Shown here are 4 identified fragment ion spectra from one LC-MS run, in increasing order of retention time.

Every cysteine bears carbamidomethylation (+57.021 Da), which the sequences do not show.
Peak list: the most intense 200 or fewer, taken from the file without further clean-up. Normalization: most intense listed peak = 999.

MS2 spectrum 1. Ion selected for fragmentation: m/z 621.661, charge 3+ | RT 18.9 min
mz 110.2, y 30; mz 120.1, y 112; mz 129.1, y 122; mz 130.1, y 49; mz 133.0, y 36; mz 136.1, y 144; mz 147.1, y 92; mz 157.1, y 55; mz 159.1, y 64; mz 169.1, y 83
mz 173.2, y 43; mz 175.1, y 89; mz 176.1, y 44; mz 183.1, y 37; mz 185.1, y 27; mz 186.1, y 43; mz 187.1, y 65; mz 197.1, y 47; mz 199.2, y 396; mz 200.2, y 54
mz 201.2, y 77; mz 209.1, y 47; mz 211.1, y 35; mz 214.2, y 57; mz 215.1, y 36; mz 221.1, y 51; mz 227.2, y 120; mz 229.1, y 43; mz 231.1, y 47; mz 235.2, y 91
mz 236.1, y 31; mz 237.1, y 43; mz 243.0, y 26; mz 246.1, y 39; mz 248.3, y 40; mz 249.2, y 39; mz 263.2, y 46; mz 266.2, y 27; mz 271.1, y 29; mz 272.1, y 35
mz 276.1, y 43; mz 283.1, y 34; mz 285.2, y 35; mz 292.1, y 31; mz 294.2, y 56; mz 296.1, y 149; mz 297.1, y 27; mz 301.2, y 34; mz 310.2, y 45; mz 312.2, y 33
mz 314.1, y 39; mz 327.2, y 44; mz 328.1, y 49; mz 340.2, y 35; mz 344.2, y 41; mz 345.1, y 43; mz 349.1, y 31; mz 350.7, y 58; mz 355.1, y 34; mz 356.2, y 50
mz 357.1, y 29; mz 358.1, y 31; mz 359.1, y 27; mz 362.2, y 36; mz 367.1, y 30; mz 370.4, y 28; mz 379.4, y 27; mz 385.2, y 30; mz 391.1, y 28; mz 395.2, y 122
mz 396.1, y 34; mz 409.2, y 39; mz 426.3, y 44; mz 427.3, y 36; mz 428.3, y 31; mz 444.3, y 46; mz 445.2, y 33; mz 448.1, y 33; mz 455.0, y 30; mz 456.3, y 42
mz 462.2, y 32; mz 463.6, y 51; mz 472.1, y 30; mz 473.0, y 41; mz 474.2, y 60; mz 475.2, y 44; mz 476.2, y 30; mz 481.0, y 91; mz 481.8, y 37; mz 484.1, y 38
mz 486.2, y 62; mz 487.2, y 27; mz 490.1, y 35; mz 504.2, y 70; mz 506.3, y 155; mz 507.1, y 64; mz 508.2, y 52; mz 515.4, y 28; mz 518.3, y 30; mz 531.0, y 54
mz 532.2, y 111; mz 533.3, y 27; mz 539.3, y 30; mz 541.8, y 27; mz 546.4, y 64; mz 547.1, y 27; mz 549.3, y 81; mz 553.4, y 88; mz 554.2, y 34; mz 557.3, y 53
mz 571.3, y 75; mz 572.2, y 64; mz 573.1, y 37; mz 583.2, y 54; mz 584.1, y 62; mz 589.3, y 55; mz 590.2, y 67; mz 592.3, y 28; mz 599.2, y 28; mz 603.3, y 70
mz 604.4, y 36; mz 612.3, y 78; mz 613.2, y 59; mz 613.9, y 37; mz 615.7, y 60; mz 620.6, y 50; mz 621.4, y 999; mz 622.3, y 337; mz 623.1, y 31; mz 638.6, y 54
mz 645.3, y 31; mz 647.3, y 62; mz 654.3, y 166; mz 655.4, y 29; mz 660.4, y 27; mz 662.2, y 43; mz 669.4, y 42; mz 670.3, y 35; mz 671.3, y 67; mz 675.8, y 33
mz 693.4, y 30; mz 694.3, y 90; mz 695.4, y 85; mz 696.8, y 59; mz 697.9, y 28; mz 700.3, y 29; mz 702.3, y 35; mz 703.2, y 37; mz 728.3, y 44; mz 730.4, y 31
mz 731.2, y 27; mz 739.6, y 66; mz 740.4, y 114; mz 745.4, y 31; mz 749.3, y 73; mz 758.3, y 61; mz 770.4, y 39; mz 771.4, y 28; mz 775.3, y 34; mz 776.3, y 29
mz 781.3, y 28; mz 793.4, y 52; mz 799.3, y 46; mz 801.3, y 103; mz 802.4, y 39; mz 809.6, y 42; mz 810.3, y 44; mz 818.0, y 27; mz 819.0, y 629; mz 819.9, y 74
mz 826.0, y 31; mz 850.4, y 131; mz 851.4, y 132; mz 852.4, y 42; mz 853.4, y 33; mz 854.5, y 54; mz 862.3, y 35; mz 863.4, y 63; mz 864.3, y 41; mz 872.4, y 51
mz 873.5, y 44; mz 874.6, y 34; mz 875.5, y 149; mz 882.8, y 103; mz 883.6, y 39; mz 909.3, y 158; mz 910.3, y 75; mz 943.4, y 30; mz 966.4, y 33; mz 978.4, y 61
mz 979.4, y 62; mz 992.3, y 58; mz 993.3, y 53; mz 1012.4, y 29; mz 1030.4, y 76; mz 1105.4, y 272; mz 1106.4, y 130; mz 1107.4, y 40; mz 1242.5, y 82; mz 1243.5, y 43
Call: IISAHVHPVCSLSWTR [confident, 99%]
Modifications: only the fixed ones
Formula: C83H131N25O22S
Theoretical neutral mass: 1861.9621 Da
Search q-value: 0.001
Residues whose order the peaks leave open: P8-V9, S11-L12
Fragment matches: y1 (175.1); y2 (276.1); y3 (462.2); y4 (549.3); y6 (749.3); y7 (909.3); y9 (1105.4); y9++ (553.4); y10 (1242.5); y11++ (671.3); y14++ (819.0); y15++ (875.5); b2 (227.2); b3 (314.1); b4 (385.2); b7 (758.3); y1-H2O (157.1); y4-NH3 (532.2); b3-H2O (296.1); b6-H2O (603.3); a2 (199.2); b7-H2O or y12++ (740.4); immonium W (159.1); y4-NH3 13C (533.3); b6-H2O 13C (604.4); y7 13C (910.3); y9 13C (1106.4); y10 13C (1243.5)

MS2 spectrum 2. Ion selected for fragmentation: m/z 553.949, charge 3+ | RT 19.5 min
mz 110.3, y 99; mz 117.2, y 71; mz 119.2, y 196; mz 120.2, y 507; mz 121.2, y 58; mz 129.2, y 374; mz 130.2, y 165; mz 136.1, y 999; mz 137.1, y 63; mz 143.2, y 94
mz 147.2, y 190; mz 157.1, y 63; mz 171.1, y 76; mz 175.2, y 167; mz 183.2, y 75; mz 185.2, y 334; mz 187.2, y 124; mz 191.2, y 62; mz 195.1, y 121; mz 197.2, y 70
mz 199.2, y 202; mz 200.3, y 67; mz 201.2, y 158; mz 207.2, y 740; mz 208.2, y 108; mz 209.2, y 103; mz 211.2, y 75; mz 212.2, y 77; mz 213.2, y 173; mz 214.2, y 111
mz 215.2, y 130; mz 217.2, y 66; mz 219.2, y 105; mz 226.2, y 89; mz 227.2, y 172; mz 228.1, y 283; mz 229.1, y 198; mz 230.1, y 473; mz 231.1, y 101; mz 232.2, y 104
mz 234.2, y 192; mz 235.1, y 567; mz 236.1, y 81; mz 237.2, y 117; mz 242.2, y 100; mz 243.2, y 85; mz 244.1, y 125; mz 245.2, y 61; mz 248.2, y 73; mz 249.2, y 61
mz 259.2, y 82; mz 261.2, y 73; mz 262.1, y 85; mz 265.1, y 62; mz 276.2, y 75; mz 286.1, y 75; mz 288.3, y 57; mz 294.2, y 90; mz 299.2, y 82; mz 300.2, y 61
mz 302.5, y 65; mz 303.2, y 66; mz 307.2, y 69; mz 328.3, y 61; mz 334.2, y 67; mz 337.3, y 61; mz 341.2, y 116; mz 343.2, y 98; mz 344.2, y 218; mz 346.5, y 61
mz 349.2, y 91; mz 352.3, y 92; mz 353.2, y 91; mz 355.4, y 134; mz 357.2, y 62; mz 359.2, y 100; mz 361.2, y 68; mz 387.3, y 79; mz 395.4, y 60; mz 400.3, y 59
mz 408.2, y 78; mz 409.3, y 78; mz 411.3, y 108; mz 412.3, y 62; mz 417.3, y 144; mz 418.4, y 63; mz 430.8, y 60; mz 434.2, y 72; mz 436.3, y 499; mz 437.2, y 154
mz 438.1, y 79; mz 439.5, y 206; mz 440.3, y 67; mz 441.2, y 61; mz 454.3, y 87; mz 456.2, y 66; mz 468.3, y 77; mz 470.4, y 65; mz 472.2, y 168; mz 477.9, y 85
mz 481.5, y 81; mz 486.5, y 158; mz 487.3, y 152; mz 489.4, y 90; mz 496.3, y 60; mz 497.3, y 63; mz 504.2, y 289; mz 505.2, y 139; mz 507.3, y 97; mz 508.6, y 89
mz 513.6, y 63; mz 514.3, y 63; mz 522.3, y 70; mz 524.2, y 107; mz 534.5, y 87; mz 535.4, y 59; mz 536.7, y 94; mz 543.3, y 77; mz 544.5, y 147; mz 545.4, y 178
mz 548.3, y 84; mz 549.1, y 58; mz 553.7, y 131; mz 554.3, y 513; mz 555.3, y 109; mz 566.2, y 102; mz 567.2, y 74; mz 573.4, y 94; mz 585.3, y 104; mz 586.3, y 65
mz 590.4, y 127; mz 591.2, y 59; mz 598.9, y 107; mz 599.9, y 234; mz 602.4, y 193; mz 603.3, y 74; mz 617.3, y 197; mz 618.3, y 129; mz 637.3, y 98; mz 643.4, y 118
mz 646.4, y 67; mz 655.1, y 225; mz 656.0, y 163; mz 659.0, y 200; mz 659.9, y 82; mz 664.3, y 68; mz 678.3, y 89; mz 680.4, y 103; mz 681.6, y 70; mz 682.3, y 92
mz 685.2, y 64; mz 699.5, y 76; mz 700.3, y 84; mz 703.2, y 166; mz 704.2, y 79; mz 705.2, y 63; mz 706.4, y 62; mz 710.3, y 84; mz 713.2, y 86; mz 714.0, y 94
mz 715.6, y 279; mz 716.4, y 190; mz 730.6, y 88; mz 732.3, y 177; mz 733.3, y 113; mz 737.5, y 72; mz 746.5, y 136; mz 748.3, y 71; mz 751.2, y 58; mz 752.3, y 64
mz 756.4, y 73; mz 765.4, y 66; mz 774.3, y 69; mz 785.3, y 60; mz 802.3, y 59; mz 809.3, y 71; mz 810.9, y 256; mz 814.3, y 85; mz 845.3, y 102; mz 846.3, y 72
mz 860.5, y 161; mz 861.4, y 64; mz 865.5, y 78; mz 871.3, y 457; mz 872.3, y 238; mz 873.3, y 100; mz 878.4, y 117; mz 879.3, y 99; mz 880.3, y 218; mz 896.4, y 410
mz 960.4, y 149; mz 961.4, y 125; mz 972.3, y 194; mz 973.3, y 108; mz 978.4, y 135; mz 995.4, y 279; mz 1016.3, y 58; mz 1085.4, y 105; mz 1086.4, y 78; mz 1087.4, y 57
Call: YAVQLLTPAHQMCK [confident, 99%]
Modifications: only the fixed ones
Formula: C73H118N20O20S2
Theoretical neutral mass: 1658.8273 Da
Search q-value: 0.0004
Residues whose order the peaks leave open: Y1-A2, Q11-M12
Fragment matches: y1 (147.2); y2 (307.2); y4 (566.2); y5 (703.2); y6 (774.3); y7 (871.3); y7++ (436.3); y8 (972.3); y9 (1085.4); y10++ (599.9); b2 (235.1); b3 (334.2); y1-H2O (129.2); a2 (207.2); immonium Y (136.1); y5 13C (704.2); y7 13C (872.3); y8 13C (973.3); y9 13C (1086.4)

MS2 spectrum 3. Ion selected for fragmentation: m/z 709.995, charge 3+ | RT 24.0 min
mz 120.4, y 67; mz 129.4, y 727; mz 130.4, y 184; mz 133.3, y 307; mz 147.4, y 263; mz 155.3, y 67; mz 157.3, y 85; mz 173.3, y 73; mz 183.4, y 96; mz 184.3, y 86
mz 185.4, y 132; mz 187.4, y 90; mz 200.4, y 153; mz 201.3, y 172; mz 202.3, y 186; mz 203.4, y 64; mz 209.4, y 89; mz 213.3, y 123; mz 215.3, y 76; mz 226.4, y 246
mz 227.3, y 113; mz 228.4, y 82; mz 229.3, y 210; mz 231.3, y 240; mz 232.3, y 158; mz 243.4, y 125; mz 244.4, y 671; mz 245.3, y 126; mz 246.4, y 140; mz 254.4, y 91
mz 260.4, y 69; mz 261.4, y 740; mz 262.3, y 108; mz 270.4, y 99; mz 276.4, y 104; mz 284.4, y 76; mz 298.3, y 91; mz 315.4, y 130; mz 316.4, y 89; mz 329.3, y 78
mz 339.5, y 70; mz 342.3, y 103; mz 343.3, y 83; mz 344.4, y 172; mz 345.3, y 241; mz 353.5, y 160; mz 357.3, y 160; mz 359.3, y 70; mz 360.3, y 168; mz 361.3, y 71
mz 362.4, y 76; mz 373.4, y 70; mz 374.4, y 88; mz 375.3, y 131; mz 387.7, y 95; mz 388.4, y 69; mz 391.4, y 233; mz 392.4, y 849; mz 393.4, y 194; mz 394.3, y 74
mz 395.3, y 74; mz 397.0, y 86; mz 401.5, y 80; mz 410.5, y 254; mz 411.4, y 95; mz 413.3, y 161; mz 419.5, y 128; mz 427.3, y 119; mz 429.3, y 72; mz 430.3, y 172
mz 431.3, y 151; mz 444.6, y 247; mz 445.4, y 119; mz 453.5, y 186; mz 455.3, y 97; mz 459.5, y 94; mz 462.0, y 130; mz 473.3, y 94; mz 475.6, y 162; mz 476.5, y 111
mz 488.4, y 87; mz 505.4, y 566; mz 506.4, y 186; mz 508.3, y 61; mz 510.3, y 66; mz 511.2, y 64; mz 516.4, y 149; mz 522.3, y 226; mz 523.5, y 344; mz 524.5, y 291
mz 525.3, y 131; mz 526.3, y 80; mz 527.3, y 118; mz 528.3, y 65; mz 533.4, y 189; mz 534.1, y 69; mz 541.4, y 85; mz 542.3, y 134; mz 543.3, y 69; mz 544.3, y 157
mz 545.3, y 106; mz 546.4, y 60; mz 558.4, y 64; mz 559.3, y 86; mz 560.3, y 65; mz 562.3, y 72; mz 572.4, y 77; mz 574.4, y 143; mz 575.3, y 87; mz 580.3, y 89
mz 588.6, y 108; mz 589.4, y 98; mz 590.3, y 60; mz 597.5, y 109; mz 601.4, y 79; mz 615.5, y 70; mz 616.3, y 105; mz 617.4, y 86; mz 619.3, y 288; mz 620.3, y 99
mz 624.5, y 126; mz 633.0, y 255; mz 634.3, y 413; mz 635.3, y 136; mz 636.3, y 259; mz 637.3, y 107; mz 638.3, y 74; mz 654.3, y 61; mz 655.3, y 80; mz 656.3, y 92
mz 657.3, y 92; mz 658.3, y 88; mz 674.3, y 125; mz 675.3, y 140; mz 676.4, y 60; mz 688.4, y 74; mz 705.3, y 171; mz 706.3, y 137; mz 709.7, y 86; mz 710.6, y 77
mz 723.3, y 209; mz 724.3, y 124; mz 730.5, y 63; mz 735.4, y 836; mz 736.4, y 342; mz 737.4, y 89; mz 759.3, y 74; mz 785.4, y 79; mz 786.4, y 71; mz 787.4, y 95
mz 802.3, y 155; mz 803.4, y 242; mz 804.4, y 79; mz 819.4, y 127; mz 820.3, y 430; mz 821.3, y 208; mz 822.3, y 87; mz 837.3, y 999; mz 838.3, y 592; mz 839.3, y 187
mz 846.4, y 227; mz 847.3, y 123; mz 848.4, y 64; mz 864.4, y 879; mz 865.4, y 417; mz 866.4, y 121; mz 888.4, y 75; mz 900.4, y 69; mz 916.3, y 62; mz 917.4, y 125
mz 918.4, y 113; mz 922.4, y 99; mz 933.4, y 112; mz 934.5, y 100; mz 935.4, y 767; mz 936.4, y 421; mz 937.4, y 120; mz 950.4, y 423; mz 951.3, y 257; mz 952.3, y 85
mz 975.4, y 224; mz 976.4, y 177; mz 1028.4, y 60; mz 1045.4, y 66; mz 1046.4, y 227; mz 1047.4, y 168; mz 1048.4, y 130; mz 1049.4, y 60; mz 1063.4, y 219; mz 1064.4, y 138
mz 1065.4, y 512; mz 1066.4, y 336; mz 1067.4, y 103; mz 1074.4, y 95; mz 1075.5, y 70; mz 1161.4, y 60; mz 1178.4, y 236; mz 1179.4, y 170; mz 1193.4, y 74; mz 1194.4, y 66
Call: KFDMNSNIDQAETEIMNK [confident, 99%]
Modifications: none
Formula: C88H142N24O33S2
Theoretical neutral mass: 2126.9613 Da
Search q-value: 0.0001
Residues whose order the peaks leave open: K1-M4, N17-K18
Fragment matches: y2 (261.4); y3 (392.4); y4 (505.4); y5 (634.3); y6 (735.4); y7 (864.4); y8 (935.4); y9 (1063.4); y10 (1178.4); b4 (522.3); b5 (636.3); b6 (723.3); b7 (837.3); b8 (950.4); b9 (1065.4); b9++ (533.4); b10 (1193.4); b10++ (597.5); b11++ (633.0); b7-NH3 (820.3); y3 13C (393.4); y4 13C (506.4); y5 13C (635.3); b5 13C (637.3); b6 13C (724.3); y6 13C (736.4); b7-NH3 13C (821.3); b7 13C (838.3); y7 13C (865.4); y8 13C (936.4); b8 13C (951.3); y9 13C (1064.4); b9 13C (1066.4); y10 13C (1179.4); b10 13C (1194.4)

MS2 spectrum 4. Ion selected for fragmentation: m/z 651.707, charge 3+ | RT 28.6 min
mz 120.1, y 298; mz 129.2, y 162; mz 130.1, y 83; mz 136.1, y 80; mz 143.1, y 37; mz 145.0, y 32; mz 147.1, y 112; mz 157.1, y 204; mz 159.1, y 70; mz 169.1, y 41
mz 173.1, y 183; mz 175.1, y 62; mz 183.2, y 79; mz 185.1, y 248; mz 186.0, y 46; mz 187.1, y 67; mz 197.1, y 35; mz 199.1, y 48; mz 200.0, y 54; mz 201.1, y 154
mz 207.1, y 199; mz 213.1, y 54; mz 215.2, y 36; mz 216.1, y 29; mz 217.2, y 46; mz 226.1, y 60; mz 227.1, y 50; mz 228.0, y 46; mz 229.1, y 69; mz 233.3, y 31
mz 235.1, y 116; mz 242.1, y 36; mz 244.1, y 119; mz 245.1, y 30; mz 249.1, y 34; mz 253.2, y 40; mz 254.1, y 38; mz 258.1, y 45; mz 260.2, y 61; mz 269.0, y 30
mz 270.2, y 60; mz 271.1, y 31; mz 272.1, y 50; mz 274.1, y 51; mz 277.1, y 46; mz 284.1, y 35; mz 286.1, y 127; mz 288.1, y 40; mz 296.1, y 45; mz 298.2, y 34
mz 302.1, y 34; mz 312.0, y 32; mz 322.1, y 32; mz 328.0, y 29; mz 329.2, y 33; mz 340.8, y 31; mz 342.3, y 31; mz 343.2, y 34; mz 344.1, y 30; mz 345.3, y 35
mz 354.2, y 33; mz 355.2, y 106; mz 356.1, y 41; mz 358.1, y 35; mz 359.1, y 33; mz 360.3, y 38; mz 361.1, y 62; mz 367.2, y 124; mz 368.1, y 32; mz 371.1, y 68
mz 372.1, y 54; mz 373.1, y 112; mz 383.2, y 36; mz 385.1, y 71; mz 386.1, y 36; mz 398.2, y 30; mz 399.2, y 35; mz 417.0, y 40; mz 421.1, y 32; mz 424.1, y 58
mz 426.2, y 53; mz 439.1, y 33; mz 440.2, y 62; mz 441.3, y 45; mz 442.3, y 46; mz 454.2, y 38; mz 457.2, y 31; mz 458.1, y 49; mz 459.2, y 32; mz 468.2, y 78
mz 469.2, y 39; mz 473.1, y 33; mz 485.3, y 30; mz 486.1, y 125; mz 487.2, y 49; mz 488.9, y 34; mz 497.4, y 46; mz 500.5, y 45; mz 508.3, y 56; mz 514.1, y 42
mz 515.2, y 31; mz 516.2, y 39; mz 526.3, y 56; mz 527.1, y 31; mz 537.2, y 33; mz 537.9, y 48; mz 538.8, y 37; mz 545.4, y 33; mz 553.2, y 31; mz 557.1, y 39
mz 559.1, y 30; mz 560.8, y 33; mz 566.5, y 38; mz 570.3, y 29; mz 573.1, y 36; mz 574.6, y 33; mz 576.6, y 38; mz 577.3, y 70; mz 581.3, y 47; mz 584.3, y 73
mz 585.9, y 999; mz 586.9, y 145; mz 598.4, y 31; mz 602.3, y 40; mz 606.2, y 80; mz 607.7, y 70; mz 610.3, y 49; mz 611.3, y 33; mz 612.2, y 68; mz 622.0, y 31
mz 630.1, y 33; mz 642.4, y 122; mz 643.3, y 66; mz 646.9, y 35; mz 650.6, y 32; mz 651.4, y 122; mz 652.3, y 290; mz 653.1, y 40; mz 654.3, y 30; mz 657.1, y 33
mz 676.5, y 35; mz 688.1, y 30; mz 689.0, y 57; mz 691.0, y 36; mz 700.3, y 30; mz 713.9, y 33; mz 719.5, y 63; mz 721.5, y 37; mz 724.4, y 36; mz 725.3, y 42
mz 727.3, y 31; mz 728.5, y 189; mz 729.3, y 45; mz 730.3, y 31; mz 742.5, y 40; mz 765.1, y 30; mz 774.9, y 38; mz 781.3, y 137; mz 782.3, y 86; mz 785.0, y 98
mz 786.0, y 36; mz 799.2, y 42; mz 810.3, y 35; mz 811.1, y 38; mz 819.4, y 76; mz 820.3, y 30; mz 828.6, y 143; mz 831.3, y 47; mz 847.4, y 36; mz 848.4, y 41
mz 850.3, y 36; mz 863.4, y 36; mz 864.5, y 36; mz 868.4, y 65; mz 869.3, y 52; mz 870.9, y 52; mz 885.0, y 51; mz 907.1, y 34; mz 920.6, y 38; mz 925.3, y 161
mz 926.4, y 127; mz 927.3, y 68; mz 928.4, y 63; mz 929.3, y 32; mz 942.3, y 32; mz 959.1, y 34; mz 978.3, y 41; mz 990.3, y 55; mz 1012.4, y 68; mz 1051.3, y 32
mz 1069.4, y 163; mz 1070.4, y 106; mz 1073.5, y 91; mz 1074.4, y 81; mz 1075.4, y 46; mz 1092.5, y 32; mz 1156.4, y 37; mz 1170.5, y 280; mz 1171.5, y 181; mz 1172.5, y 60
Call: LAISIGDIPPEQIFSKPK [confident, 99%]
Modifications: none
Formula: C91H149N21O26
Theoretical neutral mass: 1952.0983 Da
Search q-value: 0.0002
Residues whose order the peaks leave open: L1-A2, G6-D7, P10-E11, Q12-I13, F14-K16
Fragment matches: y1 (147.1); y2 (244.1); y5 (606.2); y7 (847.4); y9 (1073.5); y10 (1170.5); y10++ (585.9); y11++ (642.4); y13++ (728.5); y13+++ (486.1); y14++ (785.0); y15++ (828.6); b2 (185.1); b3 (298.2); y3-NH3 (355.2); b4-H2O (367.2); a2 (157.1); immonium F (120.1); b4-H2O 13C (368.1); y10 13C (1171.5)

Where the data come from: The study covers Drosophila melanogaster and Homo sapiens. Experimental condition: strain: S2. The sample was digested using trypsin. Instrument used: Orbitrap Fusion. Fragment tolerance: 0.5 m/z.